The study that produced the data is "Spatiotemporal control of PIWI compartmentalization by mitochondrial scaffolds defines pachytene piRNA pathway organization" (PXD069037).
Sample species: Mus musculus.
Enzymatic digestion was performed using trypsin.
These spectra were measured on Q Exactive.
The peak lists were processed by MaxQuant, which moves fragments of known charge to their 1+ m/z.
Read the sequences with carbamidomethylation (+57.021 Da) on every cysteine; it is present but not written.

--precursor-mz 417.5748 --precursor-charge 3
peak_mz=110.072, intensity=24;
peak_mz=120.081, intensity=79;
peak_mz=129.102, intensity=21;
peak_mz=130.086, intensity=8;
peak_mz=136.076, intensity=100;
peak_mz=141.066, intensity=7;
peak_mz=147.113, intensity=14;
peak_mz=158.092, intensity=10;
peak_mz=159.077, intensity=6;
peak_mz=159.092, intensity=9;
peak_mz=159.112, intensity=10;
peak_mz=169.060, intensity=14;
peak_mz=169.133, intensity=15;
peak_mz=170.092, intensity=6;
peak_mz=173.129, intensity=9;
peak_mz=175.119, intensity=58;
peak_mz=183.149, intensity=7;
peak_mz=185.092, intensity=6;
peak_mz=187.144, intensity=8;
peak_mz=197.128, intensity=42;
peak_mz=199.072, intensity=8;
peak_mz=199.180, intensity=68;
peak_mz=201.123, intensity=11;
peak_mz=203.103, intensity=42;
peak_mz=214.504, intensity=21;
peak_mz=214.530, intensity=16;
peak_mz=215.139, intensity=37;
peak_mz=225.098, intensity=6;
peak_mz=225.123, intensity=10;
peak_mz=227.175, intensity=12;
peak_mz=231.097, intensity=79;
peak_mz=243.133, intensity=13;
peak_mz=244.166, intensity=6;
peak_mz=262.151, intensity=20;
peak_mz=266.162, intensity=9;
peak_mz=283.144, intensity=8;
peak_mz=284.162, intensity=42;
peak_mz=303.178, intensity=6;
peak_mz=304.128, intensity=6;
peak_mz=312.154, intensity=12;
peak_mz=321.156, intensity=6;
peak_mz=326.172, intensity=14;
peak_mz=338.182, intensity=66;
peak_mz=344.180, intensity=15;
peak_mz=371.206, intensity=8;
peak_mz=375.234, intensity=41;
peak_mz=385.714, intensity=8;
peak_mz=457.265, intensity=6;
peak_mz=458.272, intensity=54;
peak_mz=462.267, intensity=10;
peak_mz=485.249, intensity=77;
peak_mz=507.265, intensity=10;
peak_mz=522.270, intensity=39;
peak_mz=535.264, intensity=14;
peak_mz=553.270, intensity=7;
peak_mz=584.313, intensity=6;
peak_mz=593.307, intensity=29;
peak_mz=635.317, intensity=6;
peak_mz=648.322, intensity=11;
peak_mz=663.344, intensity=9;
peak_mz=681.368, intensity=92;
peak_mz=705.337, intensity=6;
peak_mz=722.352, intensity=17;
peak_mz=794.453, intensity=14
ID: IITELPVNSHK
Posterior probability: 0.99
Chemical formula: C56H95N15O17
Mass error: -0.4 ppm
Matched intensity: 28%
Protein match: Ankyrin repeat, SAM and basic leucine zipper domain-containing protein 1 (Asz1, Q8VD46)
Protein positions: 377-387
Neutral mass: 1249.703 Da
Peaks accounted for: imm H 110.072; y1-H2O 129.102; y1-NH3 130.086; y1 147.113; a2 199.180; b2 227.175; y2-H2O 266.162; internal ITE-H2O 326.172; internal ITE 344.180; y3 371.206; b4 457.265; y4 485.249; internal PVNSH 535.264; y5 584.313; y6 681.368; y7 794.453